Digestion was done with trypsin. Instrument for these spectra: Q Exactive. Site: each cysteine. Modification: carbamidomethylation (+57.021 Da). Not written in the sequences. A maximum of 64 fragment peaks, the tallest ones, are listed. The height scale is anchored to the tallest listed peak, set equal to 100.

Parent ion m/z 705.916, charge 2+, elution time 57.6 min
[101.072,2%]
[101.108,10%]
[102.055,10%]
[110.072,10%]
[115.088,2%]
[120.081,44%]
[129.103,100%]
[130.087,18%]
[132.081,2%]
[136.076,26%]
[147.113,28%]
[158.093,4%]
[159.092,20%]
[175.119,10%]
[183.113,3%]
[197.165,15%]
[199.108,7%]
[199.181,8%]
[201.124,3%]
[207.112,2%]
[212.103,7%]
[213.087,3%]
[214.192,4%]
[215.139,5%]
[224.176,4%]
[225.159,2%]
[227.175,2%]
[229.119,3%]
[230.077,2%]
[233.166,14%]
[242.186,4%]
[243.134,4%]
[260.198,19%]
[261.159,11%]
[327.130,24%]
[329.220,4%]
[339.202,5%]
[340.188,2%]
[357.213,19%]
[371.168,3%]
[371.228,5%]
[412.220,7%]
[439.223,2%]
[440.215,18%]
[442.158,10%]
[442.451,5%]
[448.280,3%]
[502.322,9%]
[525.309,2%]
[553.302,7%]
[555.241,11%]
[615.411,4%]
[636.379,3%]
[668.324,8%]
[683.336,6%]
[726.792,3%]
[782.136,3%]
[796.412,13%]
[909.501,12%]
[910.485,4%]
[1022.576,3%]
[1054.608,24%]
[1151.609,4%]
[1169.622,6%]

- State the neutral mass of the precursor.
  It is 1409.817 Da, since (m/z − 1.00728) × 2 gives that value.

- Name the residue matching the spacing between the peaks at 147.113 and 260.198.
  They sit 113.085 apart, and that matches leucine or isoleucine (L/I) (residue mass 113.084).

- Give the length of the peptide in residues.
  Length: 12 residues.

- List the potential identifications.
  KIDPNDIILELK
Est. probability: 0.99
Runners-up: none close

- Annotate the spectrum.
  147.113  y1
260.198  y2
502.322  y4
615.411  y5
1054.608  y9
1169.622  y10
242.186  b2
357.213  b3
683.336  b6
796.412  b7
909.501  b8
1022.576  b9
1151.609  b10
129.103  y1-H2O
130.087  y1-NH3
371.228  y3-H2O
224.176  b2-H2O
225.159  b2-NH3
339.202  b3-H2O
340.188  b3-NH3
101.108  a1
214.192  a2
329.220  a3
327.130  int. DPN
440.215  int. IDPN
442.158  int. DPND
102.055  Imm-E